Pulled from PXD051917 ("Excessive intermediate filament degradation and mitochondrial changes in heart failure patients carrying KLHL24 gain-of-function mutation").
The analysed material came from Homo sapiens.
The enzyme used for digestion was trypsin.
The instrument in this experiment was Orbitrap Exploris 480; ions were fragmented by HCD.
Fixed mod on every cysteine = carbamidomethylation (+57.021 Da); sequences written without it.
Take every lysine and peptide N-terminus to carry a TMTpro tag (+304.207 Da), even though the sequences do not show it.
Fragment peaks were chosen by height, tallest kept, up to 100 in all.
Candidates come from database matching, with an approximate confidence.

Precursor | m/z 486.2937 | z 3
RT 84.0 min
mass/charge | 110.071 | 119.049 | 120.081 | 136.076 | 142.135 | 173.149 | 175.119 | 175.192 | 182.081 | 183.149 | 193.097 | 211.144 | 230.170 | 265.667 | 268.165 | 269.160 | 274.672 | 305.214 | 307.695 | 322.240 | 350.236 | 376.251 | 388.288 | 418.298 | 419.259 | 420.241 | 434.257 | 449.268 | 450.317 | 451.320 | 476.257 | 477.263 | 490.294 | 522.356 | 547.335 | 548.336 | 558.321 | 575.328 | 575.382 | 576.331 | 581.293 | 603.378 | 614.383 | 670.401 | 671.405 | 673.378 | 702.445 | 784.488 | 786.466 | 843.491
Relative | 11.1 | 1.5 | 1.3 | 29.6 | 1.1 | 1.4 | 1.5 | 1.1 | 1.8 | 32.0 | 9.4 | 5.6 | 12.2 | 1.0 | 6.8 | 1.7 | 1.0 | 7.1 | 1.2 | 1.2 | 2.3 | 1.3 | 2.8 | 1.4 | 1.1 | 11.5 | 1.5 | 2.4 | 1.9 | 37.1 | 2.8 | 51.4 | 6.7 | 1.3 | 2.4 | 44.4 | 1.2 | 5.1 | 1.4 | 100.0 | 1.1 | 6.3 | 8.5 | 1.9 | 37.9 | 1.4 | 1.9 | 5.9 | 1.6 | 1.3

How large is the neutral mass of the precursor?
Take the m/z, subtract 1.00728, multiply what remains by 3, and you get 1455.859 Da.

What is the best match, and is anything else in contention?
DGVPIGYK
Reliability: 99%

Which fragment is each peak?
  576.331 b(3)
  477.263 b(2)
  548.336 a(3)
  671.405 y(3)
  451.320 y(1)
  183.149 int(PI-CO)
  136.076 immonium Y
  420.241 b(1)
  614.383 y(2)
  305.214 whole tag
  268.165 int(PIG)
  784.488 y(4)
  211.144 int(PI)
  449.268 a(2)
  786.466 b(5)
  673.378 b(4)
  843.491 b(6)
  558.321 b(3)-H2O
  307.695 y(2)(2+)

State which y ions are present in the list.
y1, y2, y3 and y4.

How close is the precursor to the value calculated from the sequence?
Error +0.7 ppm vs. calculated m/z 486.2934.

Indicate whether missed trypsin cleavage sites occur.
Count: 0.

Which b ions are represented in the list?
b1, b2, b3, b4, b5 and b6.